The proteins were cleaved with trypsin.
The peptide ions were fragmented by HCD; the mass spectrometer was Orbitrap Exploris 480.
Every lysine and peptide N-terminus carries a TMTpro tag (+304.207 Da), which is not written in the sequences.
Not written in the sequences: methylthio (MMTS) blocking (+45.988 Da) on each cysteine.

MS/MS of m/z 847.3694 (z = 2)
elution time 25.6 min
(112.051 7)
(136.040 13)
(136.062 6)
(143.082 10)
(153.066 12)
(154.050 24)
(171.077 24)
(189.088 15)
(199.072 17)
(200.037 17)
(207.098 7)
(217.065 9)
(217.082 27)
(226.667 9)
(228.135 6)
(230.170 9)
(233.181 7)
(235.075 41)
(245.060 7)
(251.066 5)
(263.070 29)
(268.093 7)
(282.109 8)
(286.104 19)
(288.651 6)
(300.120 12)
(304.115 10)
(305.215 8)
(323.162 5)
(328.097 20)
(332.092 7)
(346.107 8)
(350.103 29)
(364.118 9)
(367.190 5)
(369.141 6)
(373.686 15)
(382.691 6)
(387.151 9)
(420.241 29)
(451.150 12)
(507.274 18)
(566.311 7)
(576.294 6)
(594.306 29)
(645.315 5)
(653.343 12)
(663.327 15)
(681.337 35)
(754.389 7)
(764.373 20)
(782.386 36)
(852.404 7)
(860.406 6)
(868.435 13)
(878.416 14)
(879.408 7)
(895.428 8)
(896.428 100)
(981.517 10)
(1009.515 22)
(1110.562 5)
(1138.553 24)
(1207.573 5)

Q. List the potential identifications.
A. DSSSTNLESM(ox)DTS
How sure: 99%

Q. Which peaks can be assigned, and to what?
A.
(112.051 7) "n/a"
(136.040 13) "n/a"
(136.062 6) "n/a"
(143.082 10) "n/a"
(153.066 12) "n/a"
(154.050 24) "n/a"
(171.077 24) "n/a"
(189.088 15) "y2-H2O"
(199.072 17) "int. ES-H2O"
(200.037 17) "n/a"
(207.098 7) "y2"
(217.065 9) "int. SM(ox)-H2O"
(217.082 27) "int. ES"
(226.667 9) "n/a"
(228.135 6) "int. NL"
(230.170 9) "n/a"
(233.181 7) "n/a"
(235.075 41) "int. SM(ox)"
(245.060 7) "n/a"
(251.066 5) "n/a"
(263.070 29) "int. M(ox)D"
(268.093 7) "n/a"
(282.109 8) "n/a"
(286.104 19) "n/a"
(288.651 6) "n/a"
(300.120 12) "n/a"
(304.115 10) "y3-H2O"
(305.215 8) "cleaved tag"
(323.162 5) "n/a"
(328.097 20) "n/a"
(332.092 7) "int. SM(ox)D-H2O"
(346.107 8) "int. ESM(ox)-H2O"
(350.103 29) "int. SM(ox)D"
(364.118 9) "int. ESM(ox)"
(367.190 5) "n/a"
(369.141 6) "n/a"
(373.686 15) "n/a"
(382.691 6) "n/a"
(387.151 9) "n/a"
(420.241 29) "b1"
(451.150 12) "y4-H2O"
(507.274 18) "b2"
(566.311 7) "a3"
(576.294 6) "b3-H2O"
(594.306 29) "b3"
(645.315 5) "n/a"
(653.343 12) "a4"
(663.327 15) "b4-H2O"
(681.337 35) "b4"
(754.389 7) "a5"
(764.373 20) "b5-H2O"
(782.386 36) "b5"
(852.404 7) "n/a"
(860.406 6) "n/a"
(868.435 13) "a6"
(878.416 14) "b6-H2O"
(879.408 7) "b6-NH3"
(895.428 8) "n/a"
(896.428 100) "b6"
(981.517 10) "a7"
(1009.515 22) "b7"
(1110.562 5) "a8"
(1138.553 24) "b8"
(1207.573 5) "b9-H2O"

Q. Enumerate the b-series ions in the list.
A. b1, b2, b3, b4, b5, b6, b7 and b8.

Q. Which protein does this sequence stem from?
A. Cullin-associated NEDD8-dissociated protein 1 (CAND1, Q86VP6), residues 1218 to 1230.